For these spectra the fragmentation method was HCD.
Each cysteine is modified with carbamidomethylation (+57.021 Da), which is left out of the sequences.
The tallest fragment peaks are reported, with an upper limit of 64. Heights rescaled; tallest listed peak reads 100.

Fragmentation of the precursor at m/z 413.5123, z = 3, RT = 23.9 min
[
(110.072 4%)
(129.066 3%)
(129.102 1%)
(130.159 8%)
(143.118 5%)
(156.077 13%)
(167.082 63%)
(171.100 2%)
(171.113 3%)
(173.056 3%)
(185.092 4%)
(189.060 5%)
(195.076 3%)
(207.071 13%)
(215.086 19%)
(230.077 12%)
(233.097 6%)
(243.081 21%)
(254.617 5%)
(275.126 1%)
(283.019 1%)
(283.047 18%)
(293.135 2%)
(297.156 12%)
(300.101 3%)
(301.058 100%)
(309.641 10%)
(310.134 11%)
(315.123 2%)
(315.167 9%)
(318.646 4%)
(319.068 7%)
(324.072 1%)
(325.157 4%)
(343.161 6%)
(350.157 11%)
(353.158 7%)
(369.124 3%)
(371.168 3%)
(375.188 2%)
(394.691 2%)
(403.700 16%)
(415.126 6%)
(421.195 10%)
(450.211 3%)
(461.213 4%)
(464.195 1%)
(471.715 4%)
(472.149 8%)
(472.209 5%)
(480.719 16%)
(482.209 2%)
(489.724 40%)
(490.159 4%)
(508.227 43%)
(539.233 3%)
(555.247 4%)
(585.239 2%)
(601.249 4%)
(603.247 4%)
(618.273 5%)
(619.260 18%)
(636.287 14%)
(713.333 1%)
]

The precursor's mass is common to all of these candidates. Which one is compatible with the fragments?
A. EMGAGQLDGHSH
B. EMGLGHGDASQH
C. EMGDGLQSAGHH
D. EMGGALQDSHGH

C; EMGDGLQSAGHH. Count of matched b and y ions: 4 for A, 5 for B, 15 for C and 5 for D.

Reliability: 0.99
Matched peaks: y1 at 156.08; y2 at 293.14; y3 at 350.16; y4 at 421.20; y5 at 508.23; y5++ at 254.62; y6 at 636.29; y6++ at 318.65; y7++ at 375.19; y8++ at 403.70; y9++ at 461.21; y10++ at 489.72; y11++ at 555.25; b5 at 490.16; b6 at 603.25; y2-H2O at 275.13; y6-H2O at 618.27; y6-NH3 at 619.26; y6-H2O++ at 309.64; y6-NH3++ at 310.13; y8-H2O++ at 394.69; y10-H2O++ at 480.72; b2-H2O at 243.08; b3-H2O at 300.10; b4-H2O at 415.13; b5-H2O at 472.15; b6-H2O at 585.24; a2 at 233.10; internal AG at 129.07; internal GL-CO at 143.12; internal GL at 171.11; internal GD at 173.06; internal GDG at 230.08; internal GDGL at 343.16; internal SAGH at 353.16; immonium H at 110.07